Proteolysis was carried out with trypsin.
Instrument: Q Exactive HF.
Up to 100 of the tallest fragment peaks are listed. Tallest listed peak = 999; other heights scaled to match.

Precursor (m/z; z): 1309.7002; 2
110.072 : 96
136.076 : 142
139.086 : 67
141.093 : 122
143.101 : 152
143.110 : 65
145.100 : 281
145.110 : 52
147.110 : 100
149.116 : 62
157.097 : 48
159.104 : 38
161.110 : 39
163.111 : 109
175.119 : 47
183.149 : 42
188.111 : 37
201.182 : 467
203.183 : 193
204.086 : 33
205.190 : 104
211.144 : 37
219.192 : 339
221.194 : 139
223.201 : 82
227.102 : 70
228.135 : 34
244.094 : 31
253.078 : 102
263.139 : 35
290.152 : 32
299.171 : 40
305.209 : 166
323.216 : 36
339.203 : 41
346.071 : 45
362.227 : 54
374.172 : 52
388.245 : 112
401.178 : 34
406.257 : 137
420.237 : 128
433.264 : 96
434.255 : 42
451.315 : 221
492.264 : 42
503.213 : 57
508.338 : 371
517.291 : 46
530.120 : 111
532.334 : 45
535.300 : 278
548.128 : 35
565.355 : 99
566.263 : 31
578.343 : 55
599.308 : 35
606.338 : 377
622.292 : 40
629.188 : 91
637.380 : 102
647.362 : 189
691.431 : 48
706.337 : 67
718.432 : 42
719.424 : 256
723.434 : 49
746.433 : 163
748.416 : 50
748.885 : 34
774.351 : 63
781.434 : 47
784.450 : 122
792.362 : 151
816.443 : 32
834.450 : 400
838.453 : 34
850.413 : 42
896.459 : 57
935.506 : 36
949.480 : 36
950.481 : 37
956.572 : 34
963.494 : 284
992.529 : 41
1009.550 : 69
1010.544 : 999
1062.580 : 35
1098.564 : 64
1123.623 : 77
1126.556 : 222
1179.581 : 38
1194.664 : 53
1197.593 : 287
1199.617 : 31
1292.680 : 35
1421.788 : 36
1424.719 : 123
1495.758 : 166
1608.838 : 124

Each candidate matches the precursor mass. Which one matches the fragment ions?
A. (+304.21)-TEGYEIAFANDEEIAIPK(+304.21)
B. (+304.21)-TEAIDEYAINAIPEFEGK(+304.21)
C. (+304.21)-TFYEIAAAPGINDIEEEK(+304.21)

B. Totals of matched b and y ions: 3 for A, 20 for B and 3 for C.

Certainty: almost certain, 99%
Fragment assignments: imm(Y) (136.076) | int IP-CO (183.149) | int IP (211.144) | int PE (227.102) | int IN (228.135) | int AIN (299.171) | int PEF (374.172) | b1 (406.257) | y1 (451.315) | int PEFE (503.213) | y2 (508.338) | b2-H2O (517.291) | b2 (535.300) | a3 (578.343) | b3 (606.338) | y3 (637.380) | a4 (691.431) | b4 (719.424) | y4 (784.450) | b5-H2O (816.443) | b5 (834.450) | y5-NH3 (896.459) | y14^2 (950.481) | b6 (963.494) | y6-H2O (992.529) | y6 (1010.544) | a7 (1098.564) | y7 (1123.623) | b7 (1126.556) | b8-H2O (1179.581) | y8 (1194.664) | b8 (1197.593) | y10 (1421.788) | b10 (1424.719) | b11 (1495.758) | b12 (1608.838)